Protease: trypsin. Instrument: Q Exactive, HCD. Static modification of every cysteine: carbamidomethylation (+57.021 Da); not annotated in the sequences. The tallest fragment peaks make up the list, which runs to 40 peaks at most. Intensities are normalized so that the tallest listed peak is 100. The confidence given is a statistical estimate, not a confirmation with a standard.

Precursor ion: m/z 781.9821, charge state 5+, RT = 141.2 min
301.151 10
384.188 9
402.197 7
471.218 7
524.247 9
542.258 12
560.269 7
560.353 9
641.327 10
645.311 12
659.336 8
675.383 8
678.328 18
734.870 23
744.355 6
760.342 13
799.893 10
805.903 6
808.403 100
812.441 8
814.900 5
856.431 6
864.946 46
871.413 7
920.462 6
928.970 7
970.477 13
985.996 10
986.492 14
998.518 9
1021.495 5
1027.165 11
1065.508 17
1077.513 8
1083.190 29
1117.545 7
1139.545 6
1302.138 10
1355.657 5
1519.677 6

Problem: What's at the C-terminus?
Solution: K (lysine).

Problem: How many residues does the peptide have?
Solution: Peptide length = 35 residues.

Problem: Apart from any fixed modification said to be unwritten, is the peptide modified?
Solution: The answer is no.

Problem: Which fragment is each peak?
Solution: 301.151 b4 | 384.188 b5-H2O | 402.197 b5 | 471.218 b6-H2O | 542.258 b7-H2O | 560.269 b7 | 560.353 y5 | 641.327 b8-H2O | 645.311 int(PAPNHQ) | 659.336 b8 | 675.383 y6 | 678.328 y11++ | 734.870 y12++ | 799.893 y13-NH3++ | 805.903 b17-H2O++ | 808.403 y13++ | 812.441 y7 | 814.900 b17++ | 856.431 y14-NH3++ | 864.946 y14++ | 920.462 y15-NH3++ | 928.970 y15++ | 985.996 y16++ | 986.492 y16++ iso1 | 998.518 y8 | 1021.495 b12-NH3 | 1027.165 y25+++ | 1083.190 y27+++ | 1139.545 y18++ | 1302.138 y21++ | 1355.657 y11

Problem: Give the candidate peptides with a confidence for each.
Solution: SAAATSAVPAPNHQPEVFCNQIFINNEWHDAVSRK
Probability: 0.99

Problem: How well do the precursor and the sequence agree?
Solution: The theoretical value, m/z 781.9813, yields a relative error of +1.0 ppm.